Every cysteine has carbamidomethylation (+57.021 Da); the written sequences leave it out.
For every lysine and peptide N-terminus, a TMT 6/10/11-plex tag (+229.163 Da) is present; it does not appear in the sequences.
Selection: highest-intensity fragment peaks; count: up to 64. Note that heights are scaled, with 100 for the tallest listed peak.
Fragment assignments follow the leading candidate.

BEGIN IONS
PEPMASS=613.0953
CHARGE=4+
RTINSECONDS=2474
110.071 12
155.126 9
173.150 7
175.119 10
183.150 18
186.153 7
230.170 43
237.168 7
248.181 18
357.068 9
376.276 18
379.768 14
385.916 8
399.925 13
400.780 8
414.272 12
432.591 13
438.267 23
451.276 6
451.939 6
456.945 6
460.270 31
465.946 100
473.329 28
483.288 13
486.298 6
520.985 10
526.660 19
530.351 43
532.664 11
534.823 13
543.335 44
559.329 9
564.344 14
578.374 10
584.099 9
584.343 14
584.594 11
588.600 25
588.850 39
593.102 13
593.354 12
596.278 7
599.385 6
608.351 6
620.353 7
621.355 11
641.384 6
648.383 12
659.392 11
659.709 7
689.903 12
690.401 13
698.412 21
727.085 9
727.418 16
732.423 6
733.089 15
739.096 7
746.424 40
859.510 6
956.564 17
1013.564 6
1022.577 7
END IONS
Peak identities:
y1 376.276
y2 473.329
y2(2+) 237.168
y3 530.351
y4 659.392
y5 746.424
y6 859.510
y7 956.564
b3(2+) 400.780
b7(2+) 599.385
b7(3+) 399.925
b8(3+) 438.267
y4-H2O 641.384
b8-NH3(2+) 648.383
b9-H3PO4(2+) 698.412
parent-H3PO4(4+) 588.600
cleaved tag 230.170
parent-H3PO4(4+) M+1 588.850
Proposed peptides:
#1 GKRPSGRDT[Phospho]PISEGPK (0.90)
#2 GKRPS[Phospho]GRDTPISEGPK (0.05)
Localization is not certain.
Modified residues: phosphorylation on T9
Precursor error: +2.5 ppm
Bond coverage: 10 of 15
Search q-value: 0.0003

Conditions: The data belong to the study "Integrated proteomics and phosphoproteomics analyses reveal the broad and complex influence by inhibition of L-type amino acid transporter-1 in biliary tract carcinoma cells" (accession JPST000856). Sample species: Homo sapiens. Sample conditions: strain: HuCCT1; material: biliary tract cancer cells; extract: IMAC phosphopeptide enrichment. The protein sample was treated with trypsin for digestion. The measurements were made on Q Exactive.